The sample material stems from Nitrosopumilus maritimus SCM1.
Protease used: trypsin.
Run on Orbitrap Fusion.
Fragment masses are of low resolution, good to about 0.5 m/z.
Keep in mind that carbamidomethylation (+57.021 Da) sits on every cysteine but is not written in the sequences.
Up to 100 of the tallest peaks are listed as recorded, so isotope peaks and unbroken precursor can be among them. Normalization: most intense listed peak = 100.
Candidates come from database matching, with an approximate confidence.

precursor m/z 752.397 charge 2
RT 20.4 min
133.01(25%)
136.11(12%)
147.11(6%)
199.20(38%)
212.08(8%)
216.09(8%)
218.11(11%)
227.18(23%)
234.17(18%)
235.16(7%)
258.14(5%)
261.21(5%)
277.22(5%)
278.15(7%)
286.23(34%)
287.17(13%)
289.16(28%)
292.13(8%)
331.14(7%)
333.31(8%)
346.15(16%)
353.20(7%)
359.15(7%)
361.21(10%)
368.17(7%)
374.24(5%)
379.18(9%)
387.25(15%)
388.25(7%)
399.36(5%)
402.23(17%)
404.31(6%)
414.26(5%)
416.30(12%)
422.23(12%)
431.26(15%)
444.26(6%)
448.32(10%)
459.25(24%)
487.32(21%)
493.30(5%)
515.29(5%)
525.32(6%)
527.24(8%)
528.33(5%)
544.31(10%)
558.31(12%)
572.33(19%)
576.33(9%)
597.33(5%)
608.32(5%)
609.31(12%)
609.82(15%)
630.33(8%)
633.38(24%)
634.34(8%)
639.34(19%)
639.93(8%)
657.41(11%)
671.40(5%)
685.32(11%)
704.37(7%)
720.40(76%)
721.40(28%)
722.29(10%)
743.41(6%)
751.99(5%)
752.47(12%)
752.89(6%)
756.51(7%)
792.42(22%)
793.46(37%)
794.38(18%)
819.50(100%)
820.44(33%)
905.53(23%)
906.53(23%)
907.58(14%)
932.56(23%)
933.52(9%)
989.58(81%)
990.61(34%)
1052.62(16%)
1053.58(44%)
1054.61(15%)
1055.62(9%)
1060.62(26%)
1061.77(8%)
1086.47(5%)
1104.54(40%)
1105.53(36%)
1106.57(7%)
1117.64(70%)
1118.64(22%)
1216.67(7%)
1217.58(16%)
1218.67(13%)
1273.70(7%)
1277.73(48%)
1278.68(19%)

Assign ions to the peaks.
147.11: y1; 199.20: a2; 227.18: b2; 234.17: y2; 333.31: y3; 359.15: a3; 387.25: b3; 416.30: a4; 431.26: y4-17; 444.26: b4; 448.32: y4; 487.32: a5; 515.29: b5; 544.31: a6; 558.31: y5-18; 572.33: b6; 576.33: y5; 633.38: y6; 634.34: y6+i; 639.34: y13^2; 657.41: a7; 685.32: b7; 720.40: y7; 721.40: y7+i; 743.41: parent-18^2; 756.51: a8; 819.50: y8; 820.44: y8+i; 932.56: y9; 933.52: y9+i; 989.58: y10; 990.61: y10+i; 1060.62: y11; 1061.77: y11+i; 1117.64: y12; 1118.64: y12+i; 1277.73: y13; 1278.68: y13+i

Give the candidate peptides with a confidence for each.
1. LLCGAGIVSGQDVSK (high)

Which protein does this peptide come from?
Triosephosphate isomerase (tpiA, A9A2D5), residues 171 to 185.